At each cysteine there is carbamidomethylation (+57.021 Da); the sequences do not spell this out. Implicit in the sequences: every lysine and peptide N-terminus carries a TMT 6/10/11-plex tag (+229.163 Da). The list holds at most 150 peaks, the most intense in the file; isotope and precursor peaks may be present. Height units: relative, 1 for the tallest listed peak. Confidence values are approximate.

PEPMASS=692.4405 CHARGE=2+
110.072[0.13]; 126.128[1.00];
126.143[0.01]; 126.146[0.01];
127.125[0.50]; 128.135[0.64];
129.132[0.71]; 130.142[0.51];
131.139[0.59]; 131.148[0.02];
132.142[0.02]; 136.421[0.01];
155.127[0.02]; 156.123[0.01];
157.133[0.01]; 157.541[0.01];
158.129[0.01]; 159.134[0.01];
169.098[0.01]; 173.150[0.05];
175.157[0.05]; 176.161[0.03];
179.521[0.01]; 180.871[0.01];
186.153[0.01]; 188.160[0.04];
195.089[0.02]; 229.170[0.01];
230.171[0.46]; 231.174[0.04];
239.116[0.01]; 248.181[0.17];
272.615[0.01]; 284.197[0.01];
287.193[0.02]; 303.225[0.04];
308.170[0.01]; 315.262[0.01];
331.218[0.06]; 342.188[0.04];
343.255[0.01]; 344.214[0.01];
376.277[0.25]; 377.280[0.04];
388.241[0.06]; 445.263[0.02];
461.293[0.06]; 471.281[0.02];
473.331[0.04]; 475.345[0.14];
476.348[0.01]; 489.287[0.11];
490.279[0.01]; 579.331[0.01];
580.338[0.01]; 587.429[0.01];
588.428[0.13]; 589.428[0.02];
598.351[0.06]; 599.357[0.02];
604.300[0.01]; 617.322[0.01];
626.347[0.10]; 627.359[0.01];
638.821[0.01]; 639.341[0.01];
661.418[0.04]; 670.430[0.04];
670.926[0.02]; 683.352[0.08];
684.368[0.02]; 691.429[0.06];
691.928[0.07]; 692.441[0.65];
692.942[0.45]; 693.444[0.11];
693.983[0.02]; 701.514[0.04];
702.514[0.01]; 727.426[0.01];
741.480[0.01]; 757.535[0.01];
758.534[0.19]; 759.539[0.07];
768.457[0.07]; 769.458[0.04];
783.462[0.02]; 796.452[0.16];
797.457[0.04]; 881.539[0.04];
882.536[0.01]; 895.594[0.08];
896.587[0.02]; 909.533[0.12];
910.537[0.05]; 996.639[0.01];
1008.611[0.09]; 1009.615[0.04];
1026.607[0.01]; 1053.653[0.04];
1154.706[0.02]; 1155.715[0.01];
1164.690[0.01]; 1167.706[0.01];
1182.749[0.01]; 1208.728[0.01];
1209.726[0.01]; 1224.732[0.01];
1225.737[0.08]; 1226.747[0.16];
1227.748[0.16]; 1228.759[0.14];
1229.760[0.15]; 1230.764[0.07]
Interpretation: TGTHGLLVK, 99%
Theoretical neutral mass: 1382.8651 Da; Precursor error: +1.0 ppm; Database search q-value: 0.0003; Source protein: Alpha-2-macroglobulin (A2M, P01023); Residues: 508-516; Taxon: Homo sapiens; Observed mass: 1382.866 Da
Peak annotations:
  110.072 H immonium
  126.128 reporter ion
  127.125 reporter ion
  128.135 reporter ion
  129.132 reporter ion
  130.142 reporter ion
  131.139 reporter ion
  131.148 reporter ion
  132.142 reporter ion isotope
  195.089 HG internal
  230.171 cleaved tag
  231.174 cleaved tag isotope
  239.116 TH internal
  284.197 GLL internal
  303.225 a(1)
  308.170 HGL internal
  331.218 b(1)
  342.188 b(5)++
  376.277 y(1)
  377.280 y(1) isotope
  388.241 b(2)
  461.293 a(3)
  471.281 b(3)-H2O
  475.345 y(2)
  476.348 y(2) isotope
  489.287 b(3)
  588.428 y(3)
  589.428 y(3) isotope
  598.351 a(4)
  599.357 a(4) isotope
  626.347 b(4)
  692.441 parent++
  692.942 parent++ isotope
  693.444 parent++ 2nd isotope
  701.514 y(4)
  702.514 y(4) isotope
  758.534 y(5)
  759.539 y(5) isotope
  768.457 a(6)
  769.458 a(6) isotope
  796.452 b(6)
  797.457 b(6) isotope
  881.539 a(7)
  882.536 a(7) isotope
  895.594 y(6)
  909.533 b(7)
  910.537 b(7) isotope
  996.639 y(7)
  1008.611 b(8)
  1009.615 b(8) isotope
  1053.653 y(8)

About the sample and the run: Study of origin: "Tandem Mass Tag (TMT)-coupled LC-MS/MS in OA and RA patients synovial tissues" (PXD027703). The sample is from Homo sapiens. Experimental condition: run type: fraction series; material: synovial tissue; mixed groups: rheumatoid arthritis pools and osteoarthritis pools; extract: high pH reversed-phase peptide fraction. Digestion of the proteins employed trypsin. Fragment spectra were generated by HCD and measured on Q Exactive.